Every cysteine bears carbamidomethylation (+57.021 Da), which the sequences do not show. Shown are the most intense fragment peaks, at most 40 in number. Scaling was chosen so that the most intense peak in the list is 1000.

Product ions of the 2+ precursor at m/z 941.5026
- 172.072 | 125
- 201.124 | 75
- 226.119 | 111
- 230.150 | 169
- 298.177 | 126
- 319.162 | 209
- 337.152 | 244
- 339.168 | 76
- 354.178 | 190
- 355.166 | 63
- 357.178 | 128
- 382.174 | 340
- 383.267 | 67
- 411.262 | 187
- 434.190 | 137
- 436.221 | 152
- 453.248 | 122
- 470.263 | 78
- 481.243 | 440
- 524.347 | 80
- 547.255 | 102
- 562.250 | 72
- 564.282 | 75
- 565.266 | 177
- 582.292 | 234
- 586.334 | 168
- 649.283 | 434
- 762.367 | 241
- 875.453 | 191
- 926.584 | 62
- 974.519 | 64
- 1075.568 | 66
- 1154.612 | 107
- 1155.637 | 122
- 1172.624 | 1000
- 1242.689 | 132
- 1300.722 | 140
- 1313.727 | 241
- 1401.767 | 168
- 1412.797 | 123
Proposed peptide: [-17.0265]-QVGNVTKPTVIISQDGDK (secure, 99%)
Chemical formula: C81H136N22O29 | Calculated monoisotopic mass: 1880.9844 Da | Precursor mass error: +3.3 ppm | Intensity explained: 73% | Bonds covered: 12 of 17 | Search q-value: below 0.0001 | Source protein: Fatty acid-binding protein, brain (FABP7, A0A6J2DU24) | Protein's organism: Zalophus californianus | Precursor neutral mass: 1880.991 Da | Order taken from the database: Q1-N4, G16-K18
Fragment ions:
int GN	172.072
int VT	201.124
int TK	230.150
int PTV	298.177
y3	319.162
a4	354.178
b4	382.174
int PTVI	411.262
y4	434.190
a5	453.248
b5	481.243
int PTVII	524.347
y5	562.250
b6-H2O	564.282
b6-NH3	565.266
b6	582.292
y6	649.283
y7	762.367
y8	875.453
y9	974.519
y10	1075.568
y11-H2O	1154.612
y11	1172.624
y12	1300.722
y13	1401.767

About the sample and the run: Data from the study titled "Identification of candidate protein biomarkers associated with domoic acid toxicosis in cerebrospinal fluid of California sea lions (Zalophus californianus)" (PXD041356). Derived from Zalophus californianus. Proteomics of cerebrospinal fluid from stranded California sea lions to find candidate biomarkers of domoic acid toxicosis. Animals were grouped as acute toxicosis (n=8), chronic toxicosis (n=19) or no toxicosis (n=13), with 40 post-mortem CSF samples analysed label-free. Sample details: material: cerebrospinal fluid; setting: stranded animals in rehabilitation, collected post-mortem. The digest was prepared with trypsin. MS used: Orbitrap Fusion Lumos.